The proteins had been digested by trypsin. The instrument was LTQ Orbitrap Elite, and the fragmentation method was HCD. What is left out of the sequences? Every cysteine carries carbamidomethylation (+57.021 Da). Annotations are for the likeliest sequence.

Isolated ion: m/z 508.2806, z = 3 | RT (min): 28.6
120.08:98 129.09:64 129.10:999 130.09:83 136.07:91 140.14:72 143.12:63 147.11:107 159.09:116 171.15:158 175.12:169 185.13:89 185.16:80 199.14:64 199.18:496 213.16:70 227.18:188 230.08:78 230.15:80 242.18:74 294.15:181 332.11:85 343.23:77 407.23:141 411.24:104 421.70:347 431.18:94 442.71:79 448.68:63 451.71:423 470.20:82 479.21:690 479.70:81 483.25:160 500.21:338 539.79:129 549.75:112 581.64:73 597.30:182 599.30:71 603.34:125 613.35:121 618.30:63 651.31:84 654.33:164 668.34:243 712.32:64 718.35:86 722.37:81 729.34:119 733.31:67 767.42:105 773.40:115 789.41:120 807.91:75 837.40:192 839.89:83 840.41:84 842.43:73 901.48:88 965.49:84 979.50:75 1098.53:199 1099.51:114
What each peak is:
- 175.12: y1 +R
- 411.24: y3 +HV
- 597.30: y5 +AD
- 668.34: y6 +A
- 767.42: y7 +V
- 1098.53: y10 +SDE
- 549.75: y10++
- 599.30: y11++ +V
- 227.18: b2 +II
- 651.31: y6-NH3
- 199.18: a2
Peptide call: IIVVSDEVAADHVR, probability 99%
PTMs: none
Error: +3.2 ppm
Intensity explained: 21%
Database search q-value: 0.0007
Measured neutral mass: 1521.820 Da
Residues whose order the peaks leave open: S5-E7, A10-D11, H12-V13